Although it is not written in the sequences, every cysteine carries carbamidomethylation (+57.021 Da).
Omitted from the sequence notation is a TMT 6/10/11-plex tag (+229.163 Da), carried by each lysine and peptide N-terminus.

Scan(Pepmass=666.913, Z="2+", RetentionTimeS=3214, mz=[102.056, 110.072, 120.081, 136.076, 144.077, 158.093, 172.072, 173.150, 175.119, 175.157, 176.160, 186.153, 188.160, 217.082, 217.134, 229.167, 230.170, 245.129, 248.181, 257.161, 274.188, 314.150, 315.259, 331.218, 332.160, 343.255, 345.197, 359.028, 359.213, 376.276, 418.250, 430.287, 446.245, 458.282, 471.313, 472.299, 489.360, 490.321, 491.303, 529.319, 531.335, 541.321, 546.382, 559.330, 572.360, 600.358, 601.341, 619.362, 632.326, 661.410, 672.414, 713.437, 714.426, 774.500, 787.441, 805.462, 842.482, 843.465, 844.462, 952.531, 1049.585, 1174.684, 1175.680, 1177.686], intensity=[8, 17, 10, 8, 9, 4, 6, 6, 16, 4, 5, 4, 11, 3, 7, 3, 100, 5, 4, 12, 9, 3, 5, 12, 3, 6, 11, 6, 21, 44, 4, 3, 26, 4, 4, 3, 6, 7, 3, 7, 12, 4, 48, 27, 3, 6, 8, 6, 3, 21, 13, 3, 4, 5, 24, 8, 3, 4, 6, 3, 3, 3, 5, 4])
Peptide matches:
1) ESLIDGIK (confidence 85%)
2) ESILDGLK (confidence 15%)
PTMs: only the fixed ones
Chemical formula: C54[13C]8H107N11[15N]2O18
Monoisotopic mass: 1331.8066 Da
Explained intensity: 58%
Cleavages seen: 7 of 7
Peak assignments, assuming the first: 376.276: y1, 489.360: y2, 546.382: y3, 661.410: y4, 774.500: y5, 359.213: b1, 446.245: b2, 559.330: b3, 672.414: b4, 787.441: b5, 844.462: b6, 541.321: b3-H2O, 331.218: a1, 418.250: a2, 531.335: a3, 102.056: immonium E, 230.170: whole tag

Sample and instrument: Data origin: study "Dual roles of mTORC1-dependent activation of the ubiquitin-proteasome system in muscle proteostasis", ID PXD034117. Source species: Mus musculus. The sample: material: skeletal muscle. Peptides were produced with trypsin as the protease. The instrument was Q Exactive HF.